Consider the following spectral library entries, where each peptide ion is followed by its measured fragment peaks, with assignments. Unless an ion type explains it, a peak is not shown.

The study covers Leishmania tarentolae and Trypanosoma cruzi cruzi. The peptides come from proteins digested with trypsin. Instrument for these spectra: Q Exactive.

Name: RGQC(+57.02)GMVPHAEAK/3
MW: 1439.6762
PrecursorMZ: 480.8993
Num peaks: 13
104.053 33 Imm-M
129.102 67 y1-H2O
147.112 26 y1
235.119 57 internal-PH
326.672 35 y6²⁺
418.227 33 y4
555.290 32 y5
559.236 63 b5
652.338 58 y6
662.285 42 a6
690.281 100 b6
761.351 50 a7
789.343 49 b7
Match probability: 0.99

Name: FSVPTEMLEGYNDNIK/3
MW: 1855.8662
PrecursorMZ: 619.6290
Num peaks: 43
129.102 18 y1-H2O
130.086 20 y1-NH3
136.076 99 Imm-Y
147.113 39 y1
171.113 12 internal-PT-CO
181.097 32 internal-PT-H2O
193.097 24 internal-GY-CO
199.108 25 internal-PT
207.113 22 a2
215.139 18 internal-LE-CO
217.098 21 b2-H2O
217.137 22 internal-ML-CO
221.092 9 internal-GY
230.078 24 internal-ND
233.095 9 internal-EM-CO
235.107 24 b2
243.133 20 internal-LE
245.132 9 internal-ML
260.197 15 y2
261.089 7 internal-EM
310.139 42 internal-PTE-H2O
316.165 17 b3-H2O
328.150 71 internal-PTE
344.120 17 internal-NDN
374.240 31 y3
431.194 10 internal-MLEG
457.205 9 internal-NDNI
459.192 44 internal-PTEM
489.268 23 y4
572.276 15 internal-PTEML
586.283 14 y5-NH3
603.311 58 y5
643.312 23 b6-H2O
661.325 23 b6
701.321 8 internal-PTEMLE
766.373 30 y6
774.349 23 b7-H2O
792.357 12 b7
806.363 12 y7-NH3
823.394 100 y7
934.427 21 y8-H2O
952.439 76 y8
1065.520 16 y9
Match probability: 0.99

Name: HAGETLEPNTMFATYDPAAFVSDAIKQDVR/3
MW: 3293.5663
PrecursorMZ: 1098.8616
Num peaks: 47
240.135 23 internal-PAA
274.187 100 y2
284.124 6 internal-DPA
295.140 6 internal-PNT-H2O
302.151 5 internal-FAT-H2O
313.151 13 internal-PNT
320.158 5 internal-FAT
380.145 11 internal-TYD
387.203 7 internal-PAAF
389.215 8 y3
395.168 15 b4
451.185 12 internal-ATYD
496.217 7 b5
516.740 5 b10-H2O²⁺
517.274 8 y4
525.743 8 b10²⁺
581.305 6 a6
591.275 11 b11²⁺
609.299 19 b6
645.365 19 y5
662.300 6 internal-PNTMFA
664.801 6 b12²⁺
710.351 9 a7
720.325 5 b7-H2O
738.343 94 b7
758.456 11 y6
758.911 30 y14²⁺
816.425 6 y15²⁺
829.487 21 y7
944.515 14 y8
949.445 9 b9
1031.549 59 y9
1050.488 13 b10
1130.620 32 y10
1181.527 34 b11
1277.688 32 y11
1328.596 14 b12
1348.724 21 y12
1399.636 19 b13
1419.754 11 y13
1482.687 8 b14-H2O
1500.668 11 b14
1516.816 78 y14
1631.834 25 y15
1663.750 15 b15
1778.781 38 b16
1794.906 16 y16
Match probability: 0.99

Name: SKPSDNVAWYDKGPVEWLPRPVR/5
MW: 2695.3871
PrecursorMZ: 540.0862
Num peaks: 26
186.123 8 y3²⁺
216.134 10 b2
258.123 19 b5²⁺
300.118 8 internal-PSD
315.147 8 b6²⁺
414.161 18 internal-PSDN
462.279 16 y7²⁺
478.614 10 y12³⁺
516.956 10 y13³⁺
526.804 13 y8²⁺
571.316 30 y14³⁺
607.362 8 y5-NH3
612.263 14 b6-NH3
624.861 34 y10²⁺
629.286 27 b6
633.340 20 y15³⁺
633.676 45 y15³⁺+i
653.373 82 y11²⁺
653.872 100 y11²⁺+i
657.021 15 y16³⁺
657.354 25 y16³⁺+i
717.420 15 y12²⁺
728.356 19 b7
774.932 28 y13²⁺
775.432 34 y13²⁺+i
856.467 27 y14²⁺
Match probability: 0.99